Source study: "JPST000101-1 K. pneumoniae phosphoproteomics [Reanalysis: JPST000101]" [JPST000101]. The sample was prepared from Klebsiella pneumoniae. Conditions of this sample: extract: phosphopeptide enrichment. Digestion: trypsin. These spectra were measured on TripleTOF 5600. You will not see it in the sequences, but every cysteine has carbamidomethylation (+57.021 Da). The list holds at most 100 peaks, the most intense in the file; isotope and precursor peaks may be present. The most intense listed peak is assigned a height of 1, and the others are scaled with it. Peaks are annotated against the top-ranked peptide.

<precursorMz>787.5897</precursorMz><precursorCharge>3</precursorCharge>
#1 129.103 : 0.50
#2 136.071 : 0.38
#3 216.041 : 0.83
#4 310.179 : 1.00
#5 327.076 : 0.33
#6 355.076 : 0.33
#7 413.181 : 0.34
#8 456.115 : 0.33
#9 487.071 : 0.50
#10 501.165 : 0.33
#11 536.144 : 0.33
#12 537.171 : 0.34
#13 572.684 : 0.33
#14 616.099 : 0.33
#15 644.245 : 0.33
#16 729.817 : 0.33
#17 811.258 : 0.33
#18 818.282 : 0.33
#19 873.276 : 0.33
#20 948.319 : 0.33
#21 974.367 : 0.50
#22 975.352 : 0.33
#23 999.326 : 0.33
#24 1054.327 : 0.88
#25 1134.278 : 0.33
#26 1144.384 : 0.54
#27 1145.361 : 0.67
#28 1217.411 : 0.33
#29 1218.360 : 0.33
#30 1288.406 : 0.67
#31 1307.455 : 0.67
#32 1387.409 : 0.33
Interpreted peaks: y2+ +YK (310.179), y6+ (1054.327), y8+ +AY (1288.406), y15++ (1145.361), b5+ (644.245), b8++ +GEY(ph) (537.171), b9+ +A (1144.384), b9++ (572.684), b10+ +Y (1307.455), y1-H2O+ (129.103), internal YY(ph)E (536.144), Imm-Y(ph) (216.041)
Ranked matches: {"ASNKY(ph)GEY(ph)AYY(ph)EY(ph)EYK": "very low", "ASNKY(ph)GEY(ph)AY(ph)Y(ph)EYEYK": "very low", "ASNKY(ph)GEY(ph)AY(ph)YEY(ph)EYK": "very low"}
These differ only in where the modification sits.
Precursor neutral mass: 2359.747 Da